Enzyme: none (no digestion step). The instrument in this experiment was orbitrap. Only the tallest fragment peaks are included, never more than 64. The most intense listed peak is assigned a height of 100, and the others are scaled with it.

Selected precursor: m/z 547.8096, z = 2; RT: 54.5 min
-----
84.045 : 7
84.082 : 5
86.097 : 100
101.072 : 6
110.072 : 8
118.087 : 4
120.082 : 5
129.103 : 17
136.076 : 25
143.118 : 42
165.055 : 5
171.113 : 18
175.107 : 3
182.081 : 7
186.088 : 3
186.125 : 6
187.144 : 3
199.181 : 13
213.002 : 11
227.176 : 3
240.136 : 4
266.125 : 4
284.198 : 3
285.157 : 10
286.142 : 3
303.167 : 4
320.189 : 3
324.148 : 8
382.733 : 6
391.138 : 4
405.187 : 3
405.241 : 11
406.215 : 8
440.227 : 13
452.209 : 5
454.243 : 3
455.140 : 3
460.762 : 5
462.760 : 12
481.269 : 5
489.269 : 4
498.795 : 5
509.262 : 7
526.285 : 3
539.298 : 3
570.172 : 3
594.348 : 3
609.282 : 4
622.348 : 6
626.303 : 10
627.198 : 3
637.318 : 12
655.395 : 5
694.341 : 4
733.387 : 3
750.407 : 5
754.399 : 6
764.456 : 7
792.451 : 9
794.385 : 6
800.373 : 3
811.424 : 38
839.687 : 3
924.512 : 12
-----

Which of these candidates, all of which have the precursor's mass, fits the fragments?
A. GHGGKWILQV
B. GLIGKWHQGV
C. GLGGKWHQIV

GLIGKWHQGV, choice B. b and y ion matches: 2 for A, 16 for B and 6 for C.

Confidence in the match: confident
Peak identities:
| m/z | ion |
|---|---|
| 86.097 | immonium L/I |
| 143.118 | a2 |
| 811.424 | y7 |
| 171.113 | b2 |
| 440.227 | y4 |
| 199.181 | LI-28 internal |
| 462.760 | y8(2+) |
| 924.512 | y8 |
| 626.303 | y5 |
| 285.157 | y3-18 |
| 792.451 | b7 |
| 324.148 | WH internal |
| 110.072 | immonium H |
| 406.215 | y7(2+) |
| 84.045 | immonium Q-17 |
| 764.456 | a7 |
| 509.262 | GKWH internal |
| 186.125 | GK internal |
| 794.385 | y7-17 |
| 101.072 | immonium Q |
| 754.399 | y6 |
| 655.395 | b6 |
| 460.762 | b8(2+) |
| 84.082 | immonium K-17 |
| 266.125 | HQ internal |
| 303.167 | y3 |
| 118.087 | y1 |
| 489.269 | b9(2+) |
| 609.282 | y5-17 |
| 227.176 | LI internal |
| 286.142 | y3-17 |
| 454.243 | y8-17(2+) |
| 539.298 | p-17(2+) |
| 284.198 | b3 |
| 175.107 | y2 |
| 186.088 | QG internal |